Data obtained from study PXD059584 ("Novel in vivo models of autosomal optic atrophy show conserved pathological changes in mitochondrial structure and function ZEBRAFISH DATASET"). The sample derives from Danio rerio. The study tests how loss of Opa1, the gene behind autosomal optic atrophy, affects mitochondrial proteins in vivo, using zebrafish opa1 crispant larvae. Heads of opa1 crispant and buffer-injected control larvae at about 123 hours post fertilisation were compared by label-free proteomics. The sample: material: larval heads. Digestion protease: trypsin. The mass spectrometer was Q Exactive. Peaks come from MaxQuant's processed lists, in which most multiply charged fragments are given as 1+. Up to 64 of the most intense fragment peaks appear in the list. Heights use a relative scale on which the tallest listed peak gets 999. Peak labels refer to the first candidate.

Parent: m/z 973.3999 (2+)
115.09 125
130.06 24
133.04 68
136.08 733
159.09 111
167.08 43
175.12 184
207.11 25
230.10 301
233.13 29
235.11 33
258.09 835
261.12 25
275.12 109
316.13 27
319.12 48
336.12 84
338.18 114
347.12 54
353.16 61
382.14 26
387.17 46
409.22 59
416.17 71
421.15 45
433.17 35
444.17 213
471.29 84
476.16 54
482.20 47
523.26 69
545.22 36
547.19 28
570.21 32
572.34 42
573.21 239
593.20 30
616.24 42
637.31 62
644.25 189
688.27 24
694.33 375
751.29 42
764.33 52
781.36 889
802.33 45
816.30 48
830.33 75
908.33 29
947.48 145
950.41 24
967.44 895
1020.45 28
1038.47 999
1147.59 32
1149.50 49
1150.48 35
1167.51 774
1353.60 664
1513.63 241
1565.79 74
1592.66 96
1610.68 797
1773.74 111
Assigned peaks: 1038.47 = y9+, 967.44 = y8+, 781.36 = y7+, 258.09 = int(PC(cam)), 1610.68 = y13+, 1167.51 = y10+, 136.08 = immonium Y, 1353.60 = y11+, 694.33 = y6+, 230.10 = int(PC(cam)-CO), 1513.63 = y12+, 573.21 = int(PC(cam)WE), 444.17 = int(PC(cam)W), 644.25 = int(PC(cam)WEA), 175.12 = y1+, 338.18 = y2+, 159.09 = immonium W, 1773.74 = y14+, 1592.66 = y13-H2O+, 336.12 = b3+, 830.33 = int(PC(cam)WEAW), 523.26 = y4+, 133.04 = immonium C(cam), 637.31 = y5+, 409.22 = y3+, 347.12 = int(C(cam)W), 476.16 = int(C(cam)WE), 764.33 = y7-NH3+, 1149.50 = y10-H2O+, 319.12 = int(C(cam)W-CO), 387.17 = int(WEA), 421.15 = int(YPC(cam)), 1150.48 = y10-NH3+, 433.17 = b4+, 235.11 = int(AY), 593.20 = b5+, 233.13 = int(YP-CO), 908.33 = b7+, 547.19 = int(C(cam)WEA), 316.13 = int(WE), 207.11 = int(AY-CO), 261.12 = int(YP), 950.41 = y8-NH3+
Best match: GDYPC(cam)WEAWSGNNAYR 0.99
PTMs: carbamidomethylation on C5
Share of listed intensity explained: 89%
Backbone bonds with an ion: 14 of 15
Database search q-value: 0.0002
Source protein: Crystallin, beta A1b (cryba1b, Q6DGY4)
Position in protein: 74-89
Precursor neutral mass: 1944.785 Da